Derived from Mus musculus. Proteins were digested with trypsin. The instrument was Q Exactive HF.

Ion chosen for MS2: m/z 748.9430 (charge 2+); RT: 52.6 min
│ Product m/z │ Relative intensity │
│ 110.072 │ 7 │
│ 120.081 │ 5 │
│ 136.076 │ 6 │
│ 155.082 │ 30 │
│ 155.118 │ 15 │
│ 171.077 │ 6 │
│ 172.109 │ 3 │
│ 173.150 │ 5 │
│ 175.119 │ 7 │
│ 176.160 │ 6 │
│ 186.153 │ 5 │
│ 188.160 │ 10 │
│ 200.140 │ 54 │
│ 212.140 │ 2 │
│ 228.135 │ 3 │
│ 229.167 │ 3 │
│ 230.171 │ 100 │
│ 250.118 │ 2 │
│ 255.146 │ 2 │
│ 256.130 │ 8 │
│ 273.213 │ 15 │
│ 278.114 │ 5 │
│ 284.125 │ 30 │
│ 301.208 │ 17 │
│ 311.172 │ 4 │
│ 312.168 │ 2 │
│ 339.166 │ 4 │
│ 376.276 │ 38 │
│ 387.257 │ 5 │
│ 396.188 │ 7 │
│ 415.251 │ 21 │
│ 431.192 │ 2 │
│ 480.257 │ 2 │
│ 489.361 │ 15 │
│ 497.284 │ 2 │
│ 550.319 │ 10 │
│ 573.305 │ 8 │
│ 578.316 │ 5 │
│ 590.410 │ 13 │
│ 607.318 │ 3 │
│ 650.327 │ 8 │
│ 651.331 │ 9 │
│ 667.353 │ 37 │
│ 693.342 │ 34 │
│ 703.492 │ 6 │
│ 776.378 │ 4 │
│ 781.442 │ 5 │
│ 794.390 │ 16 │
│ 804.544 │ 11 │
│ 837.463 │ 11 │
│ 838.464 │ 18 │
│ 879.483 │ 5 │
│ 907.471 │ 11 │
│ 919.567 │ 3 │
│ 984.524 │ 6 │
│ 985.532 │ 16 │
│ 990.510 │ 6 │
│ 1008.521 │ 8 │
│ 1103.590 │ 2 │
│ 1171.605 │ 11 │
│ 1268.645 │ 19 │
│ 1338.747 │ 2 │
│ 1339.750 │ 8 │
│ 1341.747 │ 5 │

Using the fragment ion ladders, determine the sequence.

At charge 2+, a precursor m/z of 748.9430 gives a neutral mass of 1495.871 Da.

With water plus a proton (19.018) as the starting point, the y ladder from the C-terminus reads:
y1 376.276: +357.258 = K(+229.16)
y2 489.361: +113.085 = L/I
y3 590.410: +101.049 = T
y4 703.492: +113.082 = L/I
y5 804.544: +101.052 = T
y6 919.567: +115.023 = D
From the last y ion to the intact peptide (MH+): 577.31 = a gap that this step does not resolve

Start at 1.007 (a proton) and follow the b series from the N-terminus:
b1 301.208: +300.201 = A with the terminal +229.16
b2 415.251: +114.043 = N
b3 578.316: +163.065 = Y
b4 693.342: +115.026 = D
b5 794.390: +101.048 = T
b6 907.471: +113.081 = L/I
b7 1008.521: +101.050 = T
Going from the last b ion to the whole peptide (MH+ minus water): 470.35 = a gap (could be K(+229.16) + L/I, in either order)

The matched peptide is [TMT6plex]-ANYDTLTLK[TMT6plex], calculated mass 1495.865 Da. Note that the steps do not separate L from I.

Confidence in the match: 99%
Peak labels: whole tag = 230.171, y1+ = 376.276, b4+ = 693.342, b2+ = 415.251, b1+ = 301.208, b5+ = 794.390, y2+ = 489.361, a1+ = 273.213, y3+ = 590.410, y5+ = 804.544, b6+ = 907.471, a3+ = 550.319, b7+ = 1008.521, b7-H2O+ = 990.510, immonium Y = 136.076, y4+ = 703.492, b3+ = 578.316, a6+ = 879.483, a2+ = 387.257, b5-H2O+ = 776.378, y6+ = 919.567, b8-H2O+ = 1103.590